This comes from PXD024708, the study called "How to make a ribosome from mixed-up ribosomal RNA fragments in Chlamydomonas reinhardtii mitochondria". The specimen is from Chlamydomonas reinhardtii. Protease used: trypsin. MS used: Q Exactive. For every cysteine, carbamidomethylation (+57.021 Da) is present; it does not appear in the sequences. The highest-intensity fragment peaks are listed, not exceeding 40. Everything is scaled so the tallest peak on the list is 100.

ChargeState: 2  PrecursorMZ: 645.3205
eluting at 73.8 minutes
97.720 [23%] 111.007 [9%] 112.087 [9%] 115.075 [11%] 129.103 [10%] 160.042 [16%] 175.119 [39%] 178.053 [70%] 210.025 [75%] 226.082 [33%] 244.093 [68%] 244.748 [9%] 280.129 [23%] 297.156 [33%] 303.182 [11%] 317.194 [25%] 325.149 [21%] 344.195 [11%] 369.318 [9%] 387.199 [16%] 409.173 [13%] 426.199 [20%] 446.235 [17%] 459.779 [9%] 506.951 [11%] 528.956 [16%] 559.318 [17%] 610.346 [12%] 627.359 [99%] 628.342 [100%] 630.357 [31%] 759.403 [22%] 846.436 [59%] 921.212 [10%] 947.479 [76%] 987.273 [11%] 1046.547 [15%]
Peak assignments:
| m/z | ion |
|---|---|
| 175.119 | y1 |
| 317.194 | y3 |
| 446.235 | y4 |
| 559.318 | y5 |
| 630.357 | y6 |
| 759.403 | y7 |
| 846.436 | y8 |
| 947.479 | y9 |
| 1046.547 | y10 |
| 244.093 | b2 |
| 226.082 | b2-H2O |
| 325.149 | b3-H2O |
| 426.199 | b4-H2O |
| 112.087 | imm. R-NH3 |
Proposed peptide: ENVTSEALEAAR
Confidence in the match: almost certain, 99%
Could also be: none
Calculated monoisotopic mass: 1288.6259 Da
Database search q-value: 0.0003
Organism: Chlamydomonas reinhardtii
Observed mass: 1288.626 Da
Order taken from the database: E1-N2